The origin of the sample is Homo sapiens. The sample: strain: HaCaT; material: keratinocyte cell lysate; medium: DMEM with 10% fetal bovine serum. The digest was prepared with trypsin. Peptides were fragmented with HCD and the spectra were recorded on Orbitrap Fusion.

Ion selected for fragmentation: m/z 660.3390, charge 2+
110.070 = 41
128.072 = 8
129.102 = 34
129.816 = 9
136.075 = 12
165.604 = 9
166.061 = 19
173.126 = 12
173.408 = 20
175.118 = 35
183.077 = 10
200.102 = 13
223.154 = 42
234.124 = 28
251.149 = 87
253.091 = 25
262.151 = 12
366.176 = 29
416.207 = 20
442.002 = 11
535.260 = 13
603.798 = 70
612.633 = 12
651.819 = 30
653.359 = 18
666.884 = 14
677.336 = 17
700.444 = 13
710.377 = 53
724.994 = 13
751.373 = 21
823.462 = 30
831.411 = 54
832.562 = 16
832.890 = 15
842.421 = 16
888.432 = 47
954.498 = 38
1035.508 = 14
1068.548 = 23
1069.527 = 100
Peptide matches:
1) LHDMLGPHMLR [very high, 99%]
Modifications: none | Molecular formula: C57H94N18O14S2 | Monoisotopic mass: 1318.6638 Da | Error: -0.3 ppm | Explained intensity: 55% | Bonds covered: 7 of 10 | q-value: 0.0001 | Protein: Chromodomain-helicase-DNA-binding protein 4 (CHD4, Q14839) | Taxon: Homo sapiens
Assigned peaks:
110.070 = 41 <imm H>
128.072 = 8 <?>
129.102 = 34 <?>
129.816 = 9 <?>
136.075 = 12 <?>
165.604 = 9 <?>
166.061 = 19 <?>
173.126 = 12 <?>
173.408 = 20 <?>
175.118 = 35 <y1+>
183.077 = 10 <?>
200.102 = 13 <?>
223.154 = 42 <a2+>
234.124 = 28 <?>
251.149 = 87 <b2+>
253.091 = 25 <int HD>
262.151 = 12 <?>
366.176 = 29 <b3+>
416.207 = 20 <?>
442.002 = 11 <?>
535.260 = 13 <y9++>
603.798 = 70 <y10++>
612.633 = 12 <?>
651.819 = 30 <precursor-NH3++>
653.359 = 18 <y5+>
666.884 = 14 <?>
677.336 = 17 <?>
700.444 = 13 <?>
710.377 = 53 <y6+>
724.994 = 13 <?>
751.373 = 21 <?>
823.462 = 30 <y7+>
831.411 = 54 <?>
832.562 = 16 <?>
832.890 = 15 <?>
842.421 = 16 <?>
888.432 = 47 <?>
954.498 = 38 <y8+>
1035.508 = 14 <?>
1068.548 = 23 <?>
1069.527 = 100 <y9+>